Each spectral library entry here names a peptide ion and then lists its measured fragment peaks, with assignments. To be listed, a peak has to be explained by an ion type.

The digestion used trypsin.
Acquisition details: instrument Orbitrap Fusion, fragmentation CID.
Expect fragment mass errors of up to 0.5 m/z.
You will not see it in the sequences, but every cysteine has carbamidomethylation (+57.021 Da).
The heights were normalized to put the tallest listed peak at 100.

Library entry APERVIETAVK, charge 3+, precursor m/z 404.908
229.17	3	y2-NH3
333.80	5	b6²⁺
381.44	100	y10³⁺
418.26	3	y4
458.47	2	y8²⁺
513.98	3	y9-H2O²⁺
523.07	35	y9²⁺
547.35	9	y5
548.36	2	y5 isotope
553.38	3	b5
571.63	44	y10²⁺
How sure: almost certain, 99%

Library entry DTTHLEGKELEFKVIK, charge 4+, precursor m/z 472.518
189.12	5	a2
217.15	4	b2
317.97	57	b3 or y5²⁺
397.88	61	y10³⁺
418.73	10	b11³⁺
524.20	14	y13³⁺
558.01	100	y14³⁺
568.40	6	b5
618.52	12	b11-H2O²⁺
627.30	15	b11²⁺
697.32	13	b6
698.35	5	b6 isotope
How sure: highly likely, 95%

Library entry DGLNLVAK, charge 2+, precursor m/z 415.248
129.17	6	y1-H2O
147.24	8	y1
218.21	18	y2
258.14	7	a3
286.20	15	b3
317.18	11	y3
382.22	5	b4-H2O
400.21	10	b4
406.40	100	p-H2O²⁺
430.37	13	y4
431.41	5	y4 isotope
544.39	66	y5
545.38	21	y5 isotope
595.26	5	b6-NH3
612.35	13	b6
657.42	15	y6
666.46	8	b7-NH3
683.41	10	b7
How sure: almost certain, 99%